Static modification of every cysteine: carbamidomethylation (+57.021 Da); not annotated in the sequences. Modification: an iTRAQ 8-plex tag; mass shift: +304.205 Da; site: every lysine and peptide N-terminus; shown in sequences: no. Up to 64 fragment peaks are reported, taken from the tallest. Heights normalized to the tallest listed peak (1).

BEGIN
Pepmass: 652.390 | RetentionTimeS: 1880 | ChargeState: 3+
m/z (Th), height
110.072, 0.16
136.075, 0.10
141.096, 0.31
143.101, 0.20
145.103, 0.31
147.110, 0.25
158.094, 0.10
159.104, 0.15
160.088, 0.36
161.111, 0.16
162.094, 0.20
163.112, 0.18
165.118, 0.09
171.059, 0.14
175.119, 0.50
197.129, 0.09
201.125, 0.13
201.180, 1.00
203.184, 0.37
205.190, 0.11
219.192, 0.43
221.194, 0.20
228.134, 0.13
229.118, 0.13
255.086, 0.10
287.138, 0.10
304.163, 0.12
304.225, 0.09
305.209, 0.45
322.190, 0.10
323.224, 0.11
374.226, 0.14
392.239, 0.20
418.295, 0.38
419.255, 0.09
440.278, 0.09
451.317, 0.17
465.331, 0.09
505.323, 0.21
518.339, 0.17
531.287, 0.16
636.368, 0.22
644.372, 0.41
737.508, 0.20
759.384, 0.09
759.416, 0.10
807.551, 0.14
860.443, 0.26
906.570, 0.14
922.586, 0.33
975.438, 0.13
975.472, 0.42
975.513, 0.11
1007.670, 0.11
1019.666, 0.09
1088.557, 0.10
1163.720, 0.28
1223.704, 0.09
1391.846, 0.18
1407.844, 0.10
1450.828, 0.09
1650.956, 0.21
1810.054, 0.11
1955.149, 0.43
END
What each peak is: [(175.12, "y1"), (305.21, "cleaved tag"), (1955.15, "parent"), (636.37, "b3"), (505.32, "b2"), (392.24, "b1"), (906.57, "y5"), (158.09, "y1-NH3"), (1019.67, "y6"), (1450.83, "y10")]
Top hit: SLMAQTLEAVKR, probability 90%
Theoretical neutral mass: 1954.1495 Da
Explained intensity: 19%
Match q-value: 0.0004
From protein: Small ribosomal subunit protein uS7m (Mrps7, Q80X85)
Protein's organism: Mus musculus
Precursor neutral mass: 1954.148 Da
Residues whose order the peaks leave open: A4-T6, E8-K11

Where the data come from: The biological material was derived from Mus musculus. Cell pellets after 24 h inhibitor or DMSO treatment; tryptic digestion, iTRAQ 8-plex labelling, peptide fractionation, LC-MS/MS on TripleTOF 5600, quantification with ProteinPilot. Peptides were produced with trypsin as the protease. Source instrument: TripleTOF 5600.